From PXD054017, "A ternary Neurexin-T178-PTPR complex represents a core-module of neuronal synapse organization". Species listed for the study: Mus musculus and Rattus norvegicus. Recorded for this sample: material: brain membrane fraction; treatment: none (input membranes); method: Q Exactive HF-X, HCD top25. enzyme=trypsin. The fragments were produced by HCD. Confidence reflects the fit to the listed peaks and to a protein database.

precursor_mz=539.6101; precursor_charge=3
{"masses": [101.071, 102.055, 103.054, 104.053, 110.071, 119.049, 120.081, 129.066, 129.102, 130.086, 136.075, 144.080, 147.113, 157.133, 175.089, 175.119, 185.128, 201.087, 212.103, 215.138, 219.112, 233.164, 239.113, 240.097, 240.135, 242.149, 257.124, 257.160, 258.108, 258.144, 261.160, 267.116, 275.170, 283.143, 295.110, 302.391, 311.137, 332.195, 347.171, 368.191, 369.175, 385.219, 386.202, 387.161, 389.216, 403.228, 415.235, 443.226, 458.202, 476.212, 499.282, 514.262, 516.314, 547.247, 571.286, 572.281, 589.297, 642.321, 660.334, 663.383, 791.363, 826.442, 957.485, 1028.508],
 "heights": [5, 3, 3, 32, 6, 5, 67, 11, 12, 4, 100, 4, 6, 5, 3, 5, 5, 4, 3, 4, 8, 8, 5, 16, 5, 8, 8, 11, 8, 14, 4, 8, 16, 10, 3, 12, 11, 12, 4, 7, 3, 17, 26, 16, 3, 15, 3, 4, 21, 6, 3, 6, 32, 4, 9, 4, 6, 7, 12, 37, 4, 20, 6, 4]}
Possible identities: {"EQFALAMYFIQQK": 0.99}
PTMs: none
Calculated mass: 1615.8069 Da
Mass error: +1.0 ppm
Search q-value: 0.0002
Order not shown by the fragments: E1-Q2, F3-A4
Identified fragments:
| m/z | ion |
|---|---|
| 101.071 | imm Q |
| 102.055 | a1 |
| 104.053 | imm M |
| 120.081 | imm F |
| 129.102 | y1-H2O |
| 130.086 | y1-NH3 |
| 136.075 | imm Y |
| 147.113 | y1 |
| 157.133 | int. AL-CO |
| 185.128 | int. AL |
| 219.112 | int. FA |
| 233.164 | int. FI-CO |
| 240.097 | b2-H2O |
| 242.149 | int. IQ |
| 257.124 | int. QQ |
| 257.160 | y2-H2O |
| 258.108 | b2 |
| 258.144 | y2-NH3 |
| 261.160 | int. FI |
| 267.116 | int. MY-CO |
| 275.170 | y2 |
| 283.143 | int. YF-CO |
| 295.110 | int. MY |
| 311.137 | int. YF |
| 332.195 | y5²⁺ |
| 347.171 | int. QFA |
| 385.219 | y3-H2O |
| 386.202 | y3-NH3 |
| 387.161 | b3-H2O |
| 389.216 | int. FIQ |
| 403.228 | y3 |
| 458.202 | b4-H2O |
| 476.212 | b4 |
| 499.282 | y4-NH3 |
| 516.314 | y4 |
| 589.297 | b5 |
| 642.321 | b6-H2O |
| 660.334 | b6 |
| 663.383 | y5 |
| 826.442 | y6 |
| 957.485 | y7 |
| 1028.508 | y8 |